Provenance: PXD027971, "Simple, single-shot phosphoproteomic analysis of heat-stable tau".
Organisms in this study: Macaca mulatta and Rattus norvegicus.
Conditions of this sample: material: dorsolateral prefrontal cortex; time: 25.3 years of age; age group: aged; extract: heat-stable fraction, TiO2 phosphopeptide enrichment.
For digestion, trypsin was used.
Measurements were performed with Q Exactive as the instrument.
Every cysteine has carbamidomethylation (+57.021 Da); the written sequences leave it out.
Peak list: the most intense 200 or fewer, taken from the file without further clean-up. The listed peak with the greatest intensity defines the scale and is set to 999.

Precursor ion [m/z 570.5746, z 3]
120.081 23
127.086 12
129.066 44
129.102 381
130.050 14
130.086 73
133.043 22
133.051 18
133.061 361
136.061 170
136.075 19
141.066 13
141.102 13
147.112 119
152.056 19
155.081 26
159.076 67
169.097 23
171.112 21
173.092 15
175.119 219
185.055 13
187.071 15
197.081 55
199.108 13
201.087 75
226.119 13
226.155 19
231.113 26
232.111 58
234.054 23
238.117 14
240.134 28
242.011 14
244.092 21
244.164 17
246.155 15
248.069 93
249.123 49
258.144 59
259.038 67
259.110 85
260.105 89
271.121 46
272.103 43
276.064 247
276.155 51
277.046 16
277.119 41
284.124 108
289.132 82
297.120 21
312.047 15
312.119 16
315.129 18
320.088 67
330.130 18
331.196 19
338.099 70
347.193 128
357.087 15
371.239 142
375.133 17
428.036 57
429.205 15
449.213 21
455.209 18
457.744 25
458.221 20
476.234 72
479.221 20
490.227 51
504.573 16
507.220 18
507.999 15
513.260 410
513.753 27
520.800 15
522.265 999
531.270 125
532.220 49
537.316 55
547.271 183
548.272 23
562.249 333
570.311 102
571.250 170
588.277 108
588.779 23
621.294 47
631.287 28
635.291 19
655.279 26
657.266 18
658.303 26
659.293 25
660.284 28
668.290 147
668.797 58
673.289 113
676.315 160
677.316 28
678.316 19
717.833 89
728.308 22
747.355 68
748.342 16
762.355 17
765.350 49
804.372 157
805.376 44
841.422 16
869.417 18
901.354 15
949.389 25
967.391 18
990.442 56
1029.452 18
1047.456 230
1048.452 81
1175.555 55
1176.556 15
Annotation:
y1: 147.112
y2: 276.155
y3: 347.193
y4: 476.234
y5: 547.271
y6: 676.315
y7: 747.355
y8: 804.372
y10: 990.442
y11: 1047.456
y12: 1175.555
y12(2+): 588.277
y13(2+): 668.290
y14(2+): 717.833
b2: 276.064
b3: 375.133
y1-H2O: 129.102
y1-NH3: 130.086
y2-H2O: 258.144
y4-H2O: 458.221
y6-H2O: 658.303
y6-NH3: 659.293
y11-H2O: 1029.452
a2: 248.069
internal GGE: 244.092
internal EAE-H2O: 312.119
internal GEGA: 315.129
internal EAE: 330.130
imm C(cam): 133.043
y5 13C: 548.272
y12(2+) 13C: 588.779
y13(2+) 13C: 668.797
y6 13C: 677.316
y6 13C2: 678.316
y8 13C: 805.376
y11 13C: 1048.452
y12 13C: 1176.556
Candidate sequences: {"DCVCKGGEGAEAEAEK": "99%"}
Mods: only the fixed ones | Chemical formula: C66H108N20O29S2 | Error: -0.7 ppm | Cleavages seen: 13 of 15 | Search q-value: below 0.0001 | Source protein: Metallothionein (MT3, F7C8V1) | Protein's organism: Macaca mulatta